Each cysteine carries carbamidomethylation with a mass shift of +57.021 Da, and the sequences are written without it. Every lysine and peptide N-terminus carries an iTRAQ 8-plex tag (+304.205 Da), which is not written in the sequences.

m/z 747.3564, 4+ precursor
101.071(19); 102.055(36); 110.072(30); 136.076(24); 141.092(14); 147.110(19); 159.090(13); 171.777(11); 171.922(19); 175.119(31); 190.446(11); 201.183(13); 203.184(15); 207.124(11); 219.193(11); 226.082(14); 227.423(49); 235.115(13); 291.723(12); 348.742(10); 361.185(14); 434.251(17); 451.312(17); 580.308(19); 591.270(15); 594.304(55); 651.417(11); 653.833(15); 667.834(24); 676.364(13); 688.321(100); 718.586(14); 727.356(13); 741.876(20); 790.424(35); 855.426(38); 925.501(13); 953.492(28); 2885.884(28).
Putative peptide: EIENYPHFFLDFENAQPTEGER [90%]
Mass error: -4.1 ppm; Explained intensity: 54%; Backbone bonds with an ion: 10 of 21; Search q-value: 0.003; Neutral mass: 2985.396 Da; Residues the ladder does not order: I2-N4, P6-H7, F9-D11, F12-Q16, T18-E19, G20-E21
Fragment ions: [(101.07, "imm. Q"), (102.06, "imm. E"), (110.07, "imm. H"), (136.08, "imm. Y"), (175.12, "y1"), (361.19, "y3"), (434.25, "b1"), (591.27, "y5"), (594.30, "b7++"), (667.83, "b8++"), (688.32, "y6"), (790.42, "b4"), (855.43, "b11++"), (953.49, "b5")]

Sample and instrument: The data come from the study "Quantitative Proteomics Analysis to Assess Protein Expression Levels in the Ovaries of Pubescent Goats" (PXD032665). The sample originates from Capra hircus. Conditions of this sample: strain: Anhui white goat; material: ovary; itraq mix: prepubertal and pubertal ovaries. Cleaved with trypsin. Measurements were performed with Q Exactive HF as the instrument.